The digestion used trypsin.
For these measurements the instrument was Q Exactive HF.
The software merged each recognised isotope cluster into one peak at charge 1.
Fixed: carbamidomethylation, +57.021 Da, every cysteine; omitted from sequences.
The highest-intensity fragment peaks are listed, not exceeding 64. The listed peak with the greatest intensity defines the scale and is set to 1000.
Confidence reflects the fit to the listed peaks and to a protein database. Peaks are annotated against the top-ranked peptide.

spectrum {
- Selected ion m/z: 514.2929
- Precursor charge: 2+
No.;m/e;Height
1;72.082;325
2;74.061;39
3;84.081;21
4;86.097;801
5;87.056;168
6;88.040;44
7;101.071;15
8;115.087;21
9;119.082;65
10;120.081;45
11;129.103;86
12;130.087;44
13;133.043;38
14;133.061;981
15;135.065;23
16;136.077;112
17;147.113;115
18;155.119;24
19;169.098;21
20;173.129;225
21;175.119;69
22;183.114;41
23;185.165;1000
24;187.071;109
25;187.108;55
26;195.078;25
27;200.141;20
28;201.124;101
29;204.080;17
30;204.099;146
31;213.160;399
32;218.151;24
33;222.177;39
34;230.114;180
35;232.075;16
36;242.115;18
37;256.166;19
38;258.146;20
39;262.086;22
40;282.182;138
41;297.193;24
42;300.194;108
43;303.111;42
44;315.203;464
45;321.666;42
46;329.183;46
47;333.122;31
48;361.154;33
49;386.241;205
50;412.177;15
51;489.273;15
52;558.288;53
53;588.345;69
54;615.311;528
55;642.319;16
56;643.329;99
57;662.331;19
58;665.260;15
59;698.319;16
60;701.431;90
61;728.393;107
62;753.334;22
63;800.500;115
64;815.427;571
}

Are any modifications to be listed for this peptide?
No modification to report.

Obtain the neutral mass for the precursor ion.
From (m/z − 1.00728) × 2 we get 1026.571 Da.

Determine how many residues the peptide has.
11 residues.

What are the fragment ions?
72.08: V immonium | 84.08: K-NH3 immonium | 86.10: L/I immonium | 88.04: D immonium | 129.10: y1-H2O | 130.09: y1-NH3 | 147.11: y1 | 169.10: internal-AP | 185.17: a2 | 187.07: internal-DA | 200.14: y2-H2O | 201.12: y2-NH3 | 213.16: b2 | 218.15: y2 | 258.15: internal-SIG | 282.18: b3-H2O | 297.19: y3-H2O | 300.19: b3 | 315.20: y3 | 386.24: y4 | 558.29: y6 | 615.31: y7 | 728.39: y8 | 815.43: y9

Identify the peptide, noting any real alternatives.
{"VLSIGGDAPAK": 0.99}

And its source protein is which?
Elongation factor 1-alpha (SMACR_03426, A0A8S8ZCE2), residues 174 to 184.

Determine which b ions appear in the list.
b2 and b3.

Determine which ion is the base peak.
m/z 185.165 corresponds to a2, i.e. the first 2 residues (VL), charge 1+, minus CO.